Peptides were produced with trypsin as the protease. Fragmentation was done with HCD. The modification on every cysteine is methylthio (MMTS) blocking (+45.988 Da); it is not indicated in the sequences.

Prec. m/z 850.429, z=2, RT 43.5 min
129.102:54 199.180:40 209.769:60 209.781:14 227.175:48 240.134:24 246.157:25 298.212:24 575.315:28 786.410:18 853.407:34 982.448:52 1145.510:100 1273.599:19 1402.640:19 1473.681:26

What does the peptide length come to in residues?
14 amino acid residues.

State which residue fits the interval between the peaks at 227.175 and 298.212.
The step is 71.037; alanine (A) has residue mass 71.037 and matches it.

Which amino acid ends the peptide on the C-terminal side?
Arginine, written R.

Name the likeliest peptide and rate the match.
ILAEKYEYDVTEAR
Probability correct: 99%
Competing matches: -

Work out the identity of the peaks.
199.180 is a2, 227.175 is b2, 246.157 is y2, 298.212 is b3, 575.315 is y5, 853.407 is y7, 982.448 is y8, 1145.510 is y9, 1273.599 is y10, 1402.640 is y11, 1473.681 is y12

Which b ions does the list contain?
b2 and b3.

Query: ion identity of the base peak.
The identity of the m/z 1145.510 peak is y9: the last 9 residues (YEYDVTEAR), charge 1+.

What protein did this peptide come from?
Elongation factor 2 (eef-2, P29691, Caenorhabditis elegans), residues 628 to 641.